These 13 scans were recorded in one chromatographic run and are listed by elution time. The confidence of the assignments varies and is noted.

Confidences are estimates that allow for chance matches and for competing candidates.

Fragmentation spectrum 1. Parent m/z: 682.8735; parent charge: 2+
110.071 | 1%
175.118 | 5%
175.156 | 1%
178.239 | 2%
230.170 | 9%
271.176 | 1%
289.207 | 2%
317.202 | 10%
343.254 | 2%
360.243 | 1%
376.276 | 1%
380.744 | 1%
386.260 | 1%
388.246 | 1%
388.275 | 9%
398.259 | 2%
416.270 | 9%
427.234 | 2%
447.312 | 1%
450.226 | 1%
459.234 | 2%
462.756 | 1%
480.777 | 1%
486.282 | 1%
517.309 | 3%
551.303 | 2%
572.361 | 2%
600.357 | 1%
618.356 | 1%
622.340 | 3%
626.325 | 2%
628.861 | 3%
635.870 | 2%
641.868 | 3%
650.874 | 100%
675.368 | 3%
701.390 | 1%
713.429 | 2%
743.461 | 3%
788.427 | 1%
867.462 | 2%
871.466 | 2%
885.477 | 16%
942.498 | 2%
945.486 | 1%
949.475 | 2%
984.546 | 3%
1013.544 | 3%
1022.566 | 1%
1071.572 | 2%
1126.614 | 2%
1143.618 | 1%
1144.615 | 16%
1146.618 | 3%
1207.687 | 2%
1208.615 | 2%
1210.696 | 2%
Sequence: [+229.1629]-SVPSM[+15.9949]TSAALR
P(correct): 0.99
Not ruled out: nothing close
Formula: C54[13C]4H102N15[15N]O19S | Monoisotopic mass: 1363.7332 Da | Explained intensity: 69% | Backbone bonds with an ion: 6 of 10 | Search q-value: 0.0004
Marked peaks: 175.118 y1; 230.170 cleaved tag; 271.176 y2-17; 289.207 a1; 317.202 b1; 388.275 a2; 398.259 b2-18; 416.270 b2; 517.309 y5; 572.361 a4; 600.357 b4; 618.356 y6; 650.874 precursor-64^2; 701.390 y7-64; 788.427 y8-64; 871.466 b7-64; 885.477 y9-64; 949.475 y9; 984.546 y10-64; 1013.544 b9-64

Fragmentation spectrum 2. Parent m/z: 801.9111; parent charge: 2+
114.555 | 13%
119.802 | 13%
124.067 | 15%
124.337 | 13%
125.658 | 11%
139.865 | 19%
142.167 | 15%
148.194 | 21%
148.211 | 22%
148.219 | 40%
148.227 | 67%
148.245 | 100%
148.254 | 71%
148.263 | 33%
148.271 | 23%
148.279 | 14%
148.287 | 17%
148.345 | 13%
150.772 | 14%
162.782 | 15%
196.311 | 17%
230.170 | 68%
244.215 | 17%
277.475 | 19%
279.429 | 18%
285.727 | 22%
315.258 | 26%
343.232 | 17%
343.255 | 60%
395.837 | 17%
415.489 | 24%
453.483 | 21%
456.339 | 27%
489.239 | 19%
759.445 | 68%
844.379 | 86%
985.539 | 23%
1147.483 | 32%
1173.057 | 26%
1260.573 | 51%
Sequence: [+229.1629]-LLSSEPEEGAEGR
P(correct): 0.90
Not ruled out: nothing close
Formula: C64[13C]4H112N17[15N]O26 | Monoisotopic mass: 1601.8100 Da | Explained intensity: 38% | Backbone bonds with an ion: 5 of 12 | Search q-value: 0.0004
Marked peaks: 230.170 cleaved tag; 315.258 a1; 343.255 b1; 456.339 b2; 489.239 y5; 759.445 b5; 844.379 y8; 985.539 b7; 1147.483 y11; 1260.573 y12

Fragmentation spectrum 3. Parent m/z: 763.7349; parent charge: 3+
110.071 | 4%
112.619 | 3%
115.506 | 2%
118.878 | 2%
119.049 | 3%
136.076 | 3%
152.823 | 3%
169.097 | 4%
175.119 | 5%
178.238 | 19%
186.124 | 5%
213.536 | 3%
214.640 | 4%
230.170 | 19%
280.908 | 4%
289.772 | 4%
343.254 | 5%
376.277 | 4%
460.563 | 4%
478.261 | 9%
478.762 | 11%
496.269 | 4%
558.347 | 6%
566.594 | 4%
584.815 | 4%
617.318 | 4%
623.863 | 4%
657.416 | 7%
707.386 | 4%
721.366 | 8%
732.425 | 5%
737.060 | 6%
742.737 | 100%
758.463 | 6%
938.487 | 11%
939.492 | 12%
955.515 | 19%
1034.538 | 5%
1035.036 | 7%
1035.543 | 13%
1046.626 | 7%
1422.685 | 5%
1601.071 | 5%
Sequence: [+229.1629]-IQSVTM[+15.9949]SENVPAMVERPR
P(correct): 0.90
Not ruled out: nothing close
Formula: C93[13C]4H166N27[15N]O31S2 | Monoisotopic mass: 2288.1820 Da | Explained intensity: 32% | Backbone bonds with an ion: 8 of 17 | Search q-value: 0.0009
Marked peaks: 175.119 y1; 214.640 y3^2; 230.170 cleaved tag; 343.254 b1; 478.261 y8^2; 478.762 y8^2 13C; 558.347 b3; 584.815 y10^2; 657.416 b4; 758.463 b5; 938.487 y8-17; 939.492 y8-17 13C; 955.515 y8

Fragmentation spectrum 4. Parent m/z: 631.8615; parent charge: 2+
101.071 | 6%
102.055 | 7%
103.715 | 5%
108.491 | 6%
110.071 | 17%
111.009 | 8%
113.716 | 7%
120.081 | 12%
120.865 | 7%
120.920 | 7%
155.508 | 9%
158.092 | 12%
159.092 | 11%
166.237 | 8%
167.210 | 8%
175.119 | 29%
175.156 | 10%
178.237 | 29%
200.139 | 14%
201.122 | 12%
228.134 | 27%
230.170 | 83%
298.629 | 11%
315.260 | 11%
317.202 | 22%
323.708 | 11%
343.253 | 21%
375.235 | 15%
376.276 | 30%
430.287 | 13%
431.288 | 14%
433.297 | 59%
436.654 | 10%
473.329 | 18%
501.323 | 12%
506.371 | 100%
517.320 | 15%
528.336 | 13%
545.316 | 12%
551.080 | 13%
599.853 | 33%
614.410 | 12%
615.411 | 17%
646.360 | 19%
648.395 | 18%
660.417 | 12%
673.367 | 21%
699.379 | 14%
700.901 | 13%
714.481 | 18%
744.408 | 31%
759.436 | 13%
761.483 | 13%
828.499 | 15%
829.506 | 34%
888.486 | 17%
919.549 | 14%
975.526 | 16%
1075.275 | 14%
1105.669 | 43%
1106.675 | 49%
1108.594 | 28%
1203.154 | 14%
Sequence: [+229.1629]-SLSELESLR
P(correct): 0.90
Not ruled out: nothing close
Formula: C51[13C]4H96N13[15N]O19 | Monoisotopic mass: 1261.7081 Da | Explained intensity: 20% | Backbone bonds with an ion: 7 of 8 | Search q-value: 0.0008
Marked peaks: 102.055 E immonium; 158.092 y1-17; 175.119 y1; 230.170 cleaved tag; 317.202 b1; 375.235 y3; 430.287 b2; 517.320 b3; 646.360 b4; 888.486 b6; 975.526 b7

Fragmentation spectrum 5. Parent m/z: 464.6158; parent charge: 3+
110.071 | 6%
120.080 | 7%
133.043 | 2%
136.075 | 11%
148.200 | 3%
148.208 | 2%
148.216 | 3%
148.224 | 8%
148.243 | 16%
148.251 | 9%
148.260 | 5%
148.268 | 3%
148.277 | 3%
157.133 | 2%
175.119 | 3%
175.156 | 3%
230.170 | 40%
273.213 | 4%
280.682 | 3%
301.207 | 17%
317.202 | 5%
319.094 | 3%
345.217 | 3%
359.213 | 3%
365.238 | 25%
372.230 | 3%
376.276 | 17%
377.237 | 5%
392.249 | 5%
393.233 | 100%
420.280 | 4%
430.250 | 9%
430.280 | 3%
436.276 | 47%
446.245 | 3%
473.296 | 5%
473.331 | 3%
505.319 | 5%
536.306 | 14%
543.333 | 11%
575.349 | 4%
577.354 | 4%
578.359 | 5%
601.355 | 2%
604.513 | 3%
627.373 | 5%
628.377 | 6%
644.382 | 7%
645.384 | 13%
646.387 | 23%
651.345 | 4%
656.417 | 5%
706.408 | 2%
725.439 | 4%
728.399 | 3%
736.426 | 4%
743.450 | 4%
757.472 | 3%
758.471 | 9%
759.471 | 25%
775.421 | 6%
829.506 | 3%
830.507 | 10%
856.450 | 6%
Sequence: [+229.1629]-AEIISLC[+57.0215]K[+229.1629]
P(correct): 0.99
Not ruled out: nothing close
Formula: C56[13C]8H112N12[15N]2O17S | Monoisotopic mass: 1390.8260 Da | Explained intensity: 23% | Backbone bonds with an ion: 7 of 7 | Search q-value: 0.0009
Marked peaks: 133.043 C(cam) immonium; 230.170 cleaved tag; 273.213 a1; 301.207 b1; 376.276 y1; 430.250 b2; 536.306 y2; 543.333 b3; 656.417 b4; 725.439 b5-18; 736.426 y4; 743.450 b5

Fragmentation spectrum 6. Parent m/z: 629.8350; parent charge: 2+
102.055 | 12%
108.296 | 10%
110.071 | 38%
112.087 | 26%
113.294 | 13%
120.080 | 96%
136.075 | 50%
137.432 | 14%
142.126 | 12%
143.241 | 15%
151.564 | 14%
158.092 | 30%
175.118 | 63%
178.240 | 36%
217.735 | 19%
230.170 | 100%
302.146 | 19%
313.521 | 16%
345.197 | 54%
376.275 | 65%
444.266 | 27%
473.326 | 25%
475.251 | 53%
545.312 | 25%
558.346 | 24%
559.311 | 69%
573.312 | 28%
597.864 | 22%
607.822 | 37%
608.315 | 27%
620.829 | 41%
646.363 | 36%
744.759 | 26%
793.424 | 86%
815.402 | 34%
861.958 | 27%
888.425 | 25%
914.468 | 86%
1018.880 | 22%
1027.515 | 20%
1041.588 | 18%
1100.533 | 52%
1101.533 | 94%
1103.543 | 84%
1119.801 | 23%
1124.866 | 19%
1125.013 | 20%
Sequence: [+229.1629]-DVTTFFSGR
P(correct): 0.99
Not ruled out: nothing close
Formula: C54[13C]4H88N13[15N]O17 | Monoisotopic mass: 1257.6556 Da | Explained intensity: 42% | Backbone bonds with an ion: 7 of 8 | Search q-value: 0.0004
Marked peaks: 112.087 R-17 immonium; 120.080 F immonium; 158.092 y1-17; 175.118 y1; 230.170 cleaved tag; 302.146 y3-17; 345.197 b1; 444.266 b2; 545.312 b3; 620.829 precursor-18^2; 646.363 b4; 793.424 b5; 815.402 y7; 914.468 y8; 1027.515 b7

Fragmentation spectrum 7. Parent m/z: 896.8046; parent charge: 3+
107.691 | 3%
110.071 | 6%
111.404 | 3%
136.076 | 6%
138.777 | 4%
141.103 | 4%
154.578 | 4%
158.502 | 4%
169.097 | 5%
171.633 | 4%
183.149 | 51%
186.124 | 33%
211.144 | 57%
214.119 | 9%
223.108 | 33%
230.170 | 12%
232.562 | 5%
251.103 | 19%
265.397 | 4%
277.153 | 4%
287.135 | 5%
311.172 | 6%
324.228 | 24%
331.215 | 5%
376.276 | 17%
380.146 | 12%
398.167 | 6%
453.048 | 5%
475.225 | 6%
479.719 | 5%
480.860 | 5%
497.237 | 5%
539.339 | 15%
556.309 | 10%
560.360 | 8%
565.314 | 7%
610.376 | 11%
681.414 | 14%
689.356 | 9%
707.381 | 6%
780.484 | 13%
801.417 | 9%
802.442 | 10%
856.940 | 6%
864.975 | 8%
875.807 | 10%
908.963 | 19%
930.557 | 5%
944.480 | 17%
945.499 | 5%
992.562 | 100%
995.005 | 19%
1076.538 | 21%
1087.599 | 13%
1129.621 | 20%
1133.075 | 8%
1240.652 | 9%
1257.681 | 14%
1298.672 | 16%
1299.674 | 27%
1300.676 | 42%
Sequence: unknown

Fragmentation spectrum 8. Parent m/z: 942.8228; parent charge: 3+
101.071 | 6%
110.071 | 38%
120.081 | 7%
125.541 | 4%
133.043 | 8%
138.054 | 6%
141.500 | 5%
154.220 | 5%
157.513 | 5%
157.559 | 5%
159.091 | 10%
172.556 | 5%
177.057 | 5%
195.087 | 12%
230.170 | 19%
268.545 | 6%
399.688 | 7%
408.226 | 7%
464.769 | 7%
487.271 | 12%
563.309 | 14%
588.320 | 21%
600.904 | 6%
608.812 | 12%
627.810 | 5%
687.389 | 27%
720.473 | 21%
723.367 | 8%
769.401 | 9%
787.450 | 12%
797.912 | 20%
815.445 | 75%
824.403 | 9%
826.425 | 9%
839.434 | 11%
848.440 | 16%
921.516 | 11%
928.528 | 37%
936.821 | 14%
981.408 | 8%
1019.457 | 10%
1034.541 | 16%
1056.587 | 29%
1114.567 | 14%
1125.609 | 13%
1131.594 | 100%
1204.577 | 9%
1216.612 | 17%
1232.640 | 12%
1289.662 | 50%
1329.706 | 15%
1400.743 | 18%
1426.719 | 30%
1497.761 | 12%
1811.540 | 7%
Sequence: [+229.1629]-AGETVQIQC[+57.0215]LAHGTPPLTFQWSR
P(correct): 0.99
Not ruled out: nothing close
Formula: C123[13C]4H197N34[15N]O36S | Monoisotopic mass: 2825.4486 Da | Explained intensity: 77% | Backbone bonds with an ion: 14 of 22 | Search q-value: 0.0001
Marked peaks: 101.071 Q immonium; 110.071 H immonium; 120.081 F immonium; 133.043 C(cam) immonium; 159.091 W immonium; 195.087 internal-HG; 230.170 cleaved tag; 487.271 b3; 588.320 b4; 687.389 b5; 769.401 b12^2; 787.450 a6; 797.912 b13^2; 815.445 b6; 824.403 y6; 839.434 b14-18^2; 848.440 b14^2; 928.528 b7; 936.821 precursor-18^3; 1034.541 y8; 1056.587 b8; 1114.567 y9-17; 1131.594 y9; 1216.612 b9; 1232.640 y10; 1289.662 y11; 1329.706 b10; 1400.743 b11; 1426.719 y12; 1497.761 y13

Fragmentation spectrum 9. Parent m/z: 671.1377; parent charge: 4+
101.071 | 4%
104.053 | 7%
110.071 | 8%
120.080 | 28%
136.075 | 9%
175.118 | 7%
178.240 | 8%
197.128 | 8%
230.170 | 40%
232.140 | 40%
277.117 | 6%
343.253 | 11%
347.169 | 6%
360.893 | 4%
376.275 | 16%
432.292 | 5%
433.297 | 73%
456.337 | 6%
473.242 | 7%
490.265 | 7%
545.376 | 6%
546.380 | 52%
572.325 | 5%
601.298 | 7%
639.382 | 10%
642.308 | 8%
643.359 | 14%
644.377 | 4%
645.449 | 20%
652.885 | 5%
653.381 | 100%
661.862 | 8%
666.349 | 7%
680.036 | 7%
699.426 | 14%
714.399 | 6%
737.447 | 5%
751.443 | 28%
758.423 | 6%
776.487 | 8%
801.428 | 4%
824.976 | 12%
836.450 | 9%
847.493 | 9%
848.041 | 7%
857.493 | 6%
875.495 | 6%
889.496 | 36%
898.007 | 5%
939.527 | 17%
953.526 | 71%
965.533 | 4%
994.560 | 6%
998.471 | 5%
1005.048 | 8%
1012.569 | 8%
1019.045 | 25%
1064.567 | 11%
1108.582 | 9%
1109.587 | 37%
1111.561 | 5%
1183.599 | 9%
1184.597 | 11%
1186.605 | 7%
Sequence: [+229.1629]-QAVDASFK[+229.1629]PVFEQMVLGK[+229.1629]
P(correct): 0.99
Not ruled out: nothing close
Formula: C115[13C]12H204N25[15N]3O32S | Monoisotopic mass: 2680.5231 Da | Explained intensity: 61% | Backbone bonds with an ion: 12 of 17 | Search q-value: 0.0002
Marked peaks: 101.071 Q immonium; 104.053 M immonium; 120.080 F immonium; 197.128 internal-PV; 230.170 cleaved tag; 277.117 internal-FE; 376.275 y1; 433.297 y2; 473.242 internal-PVFE; 546.380 y3; 601.298 internal-PVFEQ; 643.359 b4; 644.377 b8-18^2; 645.449 y4; 653.381 b8^2; 714.399 b5; 751.443 b10^2; 776.487 y5; 801.428 b6; 824.976 b11^2; 889.496 b12^2; 953.526 b13^2; 1019.045 b14^2

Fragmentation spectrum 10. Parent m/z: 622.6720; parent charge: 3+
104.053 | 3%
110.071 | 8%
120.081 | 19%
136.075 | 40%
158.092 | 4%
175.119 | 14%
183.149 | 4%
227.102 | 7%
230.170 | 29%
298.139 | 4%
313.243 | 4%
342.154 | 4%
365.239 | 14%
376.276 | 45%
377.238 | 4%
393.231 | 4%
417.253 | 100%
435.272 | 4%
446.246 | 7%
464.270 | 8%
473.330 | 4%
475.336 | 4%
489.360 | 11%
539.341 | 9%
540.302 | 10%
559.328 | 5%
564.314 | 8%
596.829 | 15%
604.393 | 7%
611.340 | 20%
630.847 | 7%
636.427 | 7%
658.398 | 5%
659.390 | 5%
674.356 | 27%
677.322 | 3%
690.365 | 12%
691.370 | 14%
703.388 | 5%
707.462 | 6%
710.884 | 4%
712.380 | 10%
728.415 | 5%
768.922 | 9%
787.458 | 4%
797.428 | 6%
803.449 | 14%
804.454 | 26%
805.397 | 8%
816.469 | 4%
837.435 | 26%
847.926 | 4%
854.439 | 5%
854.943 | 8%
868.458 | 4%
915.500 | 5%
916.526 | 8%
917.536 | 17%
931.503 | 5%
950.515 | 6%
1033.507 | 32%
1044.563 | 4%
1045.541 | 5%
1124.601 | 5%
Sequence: [+229.1629]-SELDMLDIREIFR
P(correct): 0.99
Not ruled out: nothing close
Formula: C79[13C]4H137N20[15N]O25S | Monoisotopic mass: 1864.9920 Da | Explained intensity: 43% | Backbone bonds with an ion: 8 of 12 | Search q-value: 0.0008
Marked peaks: 104.053 M immonium; 120.081 F immonium; 158.092 y1-17; 175.119 y1; 230.170 cleaved tag; 417.253 y6^2; 435.272 y3; 446.246 b2; 559.328 b3; 564.314 y4; 596.829 y9^2; 674.356 b4; 703.388 y5-17; 710.884 y11^2; 805.397 b5; 816.469 y6-17; 837.435 b12-18^2; 931.503 y7-17; 1033.507 b7
Probably co-isolated: [+229.1629]-VESLQEEIAFLK[+229.1629], 3+, precursor 622.03. Ions: 376.276 y1; 489.360 y2; 636.427 y3; 658.398 b4; 707.462 y4; 915.500 b6

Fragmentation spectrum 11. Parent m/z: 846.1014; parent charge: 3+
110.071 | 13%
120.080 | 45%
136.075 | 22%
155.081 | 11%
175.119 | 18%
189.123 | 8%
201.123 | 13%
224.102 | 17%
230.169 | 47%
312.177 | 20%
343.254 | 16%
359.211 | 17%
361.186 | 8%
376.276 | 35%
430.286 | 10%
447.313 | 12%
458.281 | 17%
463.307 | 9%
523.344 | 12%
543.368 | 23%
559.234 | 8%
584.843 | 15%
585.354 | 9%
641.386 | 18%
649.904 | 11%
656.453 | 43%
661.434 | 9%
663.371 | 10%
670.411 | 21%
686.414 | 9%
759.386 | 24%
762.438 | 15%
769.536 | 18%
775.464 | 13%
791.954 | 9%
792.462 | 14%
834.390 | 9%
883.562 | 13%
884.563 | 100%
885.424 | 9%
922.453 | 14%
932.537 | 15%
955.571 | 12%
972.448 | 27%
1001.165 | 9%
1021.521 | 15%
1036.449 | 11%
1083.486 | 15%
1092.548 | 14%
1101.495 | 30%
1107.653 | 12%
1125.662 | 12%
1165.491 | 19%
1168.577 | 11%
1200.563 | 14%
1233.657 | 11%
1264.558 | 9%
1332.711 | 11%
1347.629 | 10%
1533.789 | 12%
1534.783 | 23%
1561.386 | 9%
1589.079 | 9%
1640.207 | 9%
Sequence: [+229.1629]-ISLLLDPGSFVESDM[+15.9949]FVEHR
P(correct): 0.99
Not ruled out: nothing close
Formula: C111[13C]4H179N26[15N]O35S | Monoisotopic mass: 2535.2882 Da | Explained intensity: 48% | Backbone bonds with an ion: 13 of 19 | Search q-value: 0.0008
Marked peaks: 110.071 H immonium; 120.080 F immonium; 175.119 y1; 230.169 cleaved tag; 312.177 y2; 343.254 b1; 430.286 b2; 543.368 b3; 656.453 b4; 769.536 b5; 834.390 y6; 884.563 b6; 885.424 y7-64; 972.448 y8-64; 1036.449 y8; 1101.495 y9-64; 1107.653 b9-18; 1125.662 b9; 1165.491 y9; 1200.563 y10-64; 1264.558 y10; 1347.629 y11-64

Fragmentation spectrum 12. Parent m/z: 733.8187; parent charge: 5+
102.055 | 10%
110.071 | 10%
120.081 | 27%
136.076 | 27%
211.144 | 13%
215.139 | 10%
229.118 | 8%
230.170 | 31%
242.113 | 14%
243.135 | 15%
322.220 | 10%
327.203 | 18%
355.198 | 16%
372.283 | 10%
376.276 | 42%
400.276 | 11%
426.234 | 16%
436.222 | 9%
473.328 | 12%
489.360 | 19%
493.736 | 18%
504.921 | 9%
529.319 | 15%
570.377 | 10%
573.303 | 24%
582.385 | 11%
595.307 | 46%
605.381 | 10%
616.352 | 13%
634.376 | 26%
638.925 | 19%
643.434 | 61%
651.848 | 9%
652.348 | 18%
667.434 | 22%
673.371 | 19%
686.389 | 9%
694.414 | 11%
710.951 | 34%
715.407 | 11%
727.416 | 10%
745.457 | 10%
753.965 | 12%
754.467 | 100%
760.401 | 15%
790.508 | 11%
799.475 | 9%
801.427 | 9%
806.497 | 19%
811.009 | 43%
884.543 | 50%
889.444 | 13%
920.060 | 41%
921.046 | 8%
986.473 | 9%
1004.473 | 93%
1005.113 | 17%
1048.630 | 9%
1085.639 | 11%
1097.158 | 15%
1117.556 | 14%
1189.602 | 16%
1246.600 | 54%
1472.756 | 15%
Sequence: [+229.1629]-GIESGSEDLEILPSGLAFISSGLK[+229.1629]YPGIK[+229.1629]
P(correct): 0.99
Not ruled out: nothing close
Formula: C159[13C]12H277N34[15N]3O50 | Monoisotopic mass: 3664.0584 Da | Explained intensity: 76% | Backbone bonds with an ion: 24 of 28 | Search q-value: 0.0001
Marked peaks: 102.055 E immonium; 120.081 F immonium; 136.076 Y immonium; 211.144 internal-LP; 215.139 internal-IE-28; 229.118 internal-DL; 230.170 cleaved tag; 242.113 internal-PSG; 243.135 internal-IE; 322.220 y4^2; 355.198 internal-LPSG; 372.283 a2; 376.276 y1; 400.276 b2; 426.234 internal-PSGLA; 489.360 y2; 529.319 b3; 573.303 internal-PSGLAF; 582.385 y6^2; 616.352 b4; 638.925 y7^2; 643.434 y4; 667.434 y8^2; 673.371 b5; 710.951 y9^2; 745.457 y10-18^2; 754.467 y10^2; 760.401 b6; 806.497 y5; 811.009 y11^2; 884.543 y12^2; 889.444 b7; 920.060 y13^2; 1004.473 b8; 1005.113 y15^2; 1048.630 y16^2; 1097.158 y17^2; 1117.556 b9; 1246.600 b10; 1472.756 b12

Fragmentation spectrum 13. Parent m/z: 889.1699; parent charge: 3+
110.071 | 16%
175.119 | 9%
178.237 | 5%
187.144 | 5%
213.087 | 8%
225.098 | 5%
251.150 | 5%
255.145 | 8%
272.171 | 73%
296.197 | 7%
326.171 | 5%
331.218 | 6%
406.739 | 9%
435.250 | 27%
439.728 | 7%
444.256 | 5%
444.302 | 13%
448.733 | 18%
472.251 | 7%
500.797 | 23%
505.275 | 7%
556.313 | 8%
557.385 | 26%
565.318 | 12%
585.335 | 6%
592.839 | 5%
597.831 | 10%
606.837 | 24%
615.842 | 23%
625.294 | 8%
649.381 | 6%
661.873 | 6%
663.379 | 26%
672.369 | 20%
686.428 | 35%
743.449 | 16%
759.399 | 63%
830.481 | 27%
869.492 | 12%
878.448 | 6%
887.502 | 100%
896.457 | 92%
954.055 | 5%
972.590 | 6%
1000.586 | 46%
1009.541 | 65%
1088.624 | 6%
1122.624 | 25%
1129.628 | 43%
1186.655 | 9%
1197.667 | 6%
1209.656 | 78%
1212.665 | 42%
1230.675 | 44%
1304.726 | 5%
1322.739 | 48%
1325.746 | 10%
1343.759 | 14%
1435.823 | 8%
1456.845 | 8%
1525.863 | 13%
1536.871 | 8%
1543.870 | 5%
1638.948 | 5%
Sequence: [+229.1629]-TLLEGSGLETILSIIHSSLAEPR
P(correct): 0.99
Not ruled out: nothing close
Formula: C115[13C]4H202N29[15N]O38 | Monoisotopic mass: 2664.4901 Da | Explained intensity: 83% | Backbone bonds with an ion: 21 of 22 | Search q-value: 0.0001
Marked peaks: 110.071 H immonium; 175.119 y1; 225.098 internal-HS; 251.150 internal-IH; 255.145 y2-17; 272.171 y2; 331.218 b1; 439.728 y8-18^2; 444.302 b2; 448.733 y8^2; 472.251 y4; 505.275 y9^2; 557.385 b3; 585.335 y5; 661.873 y12^2; 672.369 y6; 686.428 b4; 743.449 b5; 759.399 y7; 830.481 b6; 869.492 b7-18; 878.448 y8-18; 887.502 b7; 896.457 y8; 954.055 b16^2; 972.590 a8; 1000.586 b8; 1009.541 y9; 1088.624 b19-18^2; 1122.624 y10; 1129.628 b9; 1197.667 b21^2; 1209.656 y11; 1212.665 b10-18; 1230.675 b10; 1304.726 y12-18; 1322.739 y12; 1325.746 b11-18; 1343.759 b11; 1435.823 y13; 1456.845 b12; 1525.863 b13-18; 1536.871 y14; 1543.870 b13; 1638.948 b14-18

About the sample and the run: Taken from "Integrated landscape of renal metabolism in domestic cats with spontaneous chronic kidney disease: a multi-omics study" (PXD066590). Sample organism: Felis catus. Experimental condition: material: kidney medulla. Protease used: trypsin. Acquired on Orbitrap Fusion Lumos.